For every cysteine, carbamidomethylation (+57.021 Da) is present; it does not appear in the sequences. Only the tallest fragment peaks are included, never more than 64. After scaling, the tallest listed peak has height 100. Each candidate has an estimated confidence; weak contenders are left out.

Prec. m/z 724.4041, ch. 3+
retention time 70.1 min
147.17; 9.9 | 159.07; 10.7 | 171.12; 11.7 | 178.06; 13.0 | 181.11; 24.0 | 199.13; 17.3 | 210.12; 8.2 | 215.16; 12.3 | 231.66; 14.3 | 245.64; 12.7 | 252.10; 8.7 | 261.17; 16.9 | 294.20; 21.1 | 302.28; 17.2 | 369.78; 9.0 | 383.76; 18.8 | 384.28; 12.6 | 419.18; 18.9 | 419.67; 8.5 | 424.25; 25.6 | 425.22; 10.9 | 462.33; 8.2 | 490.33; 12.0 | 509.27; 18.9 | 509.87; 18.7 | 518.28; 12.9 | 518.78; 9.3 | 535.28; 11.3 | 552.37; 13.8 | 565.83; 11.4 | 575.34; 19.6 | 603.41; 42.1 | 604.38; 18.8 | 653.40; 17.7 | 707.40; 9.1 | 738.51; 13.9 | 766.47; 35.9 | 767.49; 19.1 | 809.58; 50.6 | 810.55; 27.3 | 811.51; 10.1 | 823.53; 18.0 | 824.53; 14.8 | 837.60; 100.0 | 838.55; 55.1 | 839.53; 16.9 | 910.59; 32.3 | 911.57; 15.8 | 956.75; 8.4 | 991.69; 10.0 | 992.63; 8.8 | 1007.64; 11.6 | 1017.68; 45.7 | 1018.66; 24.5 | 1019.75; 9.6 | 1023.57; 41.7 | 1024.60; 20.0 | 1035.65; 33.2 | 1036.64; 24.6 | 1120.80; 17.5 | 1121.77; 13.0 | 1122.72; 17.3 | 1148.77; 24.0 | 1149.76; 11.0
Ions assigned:
m/z 147.17: y1
m/z 261.17: y2
m/z 294.20: b2
m/z 302.28: b5(2+)
m/z 383.76: b6(2+) or b10(3+)
m/z 424.25: y3
m/z 462.33: a4
m/z 490.33: b4
m/z 518.28: b9(2+)
m/z 535.28: y4-17
m/z 552.37: y4
m/z 603.41: b5
m/z 604.38: b5 M+1
m/z 653.40: y5
m/z 707.40: y6-17
m/z 738.51: a6
m/z 766.47: b6
m/z 767.49: b6 M+1
m/z 823.53: y7
m/z 837.60: b7
m/z 838.55: b7 M+1
m/z 910.59: y8
m/z 911.57: y8 M+1
m/z 1023.57: y9
m/z 1024.60: y9 M+1
m/z 1035.65: b9
m/z 1036.64: b9 M+1
m/z 1148.77: b10
m/z 1149.76: b10 M+1
Best candidate: RHPVLYAPTILSVATQYNK [99%]
Modifications: none
Molecular formula: C100H159N27O27
Error: +0.3 ppm
Explained intensity: 56%

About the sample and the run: Digestion protease: trypsin. MS2 fragmentation method: HCD. Low-resolution MS/MS; allow 0.5 m/z on fragment masses.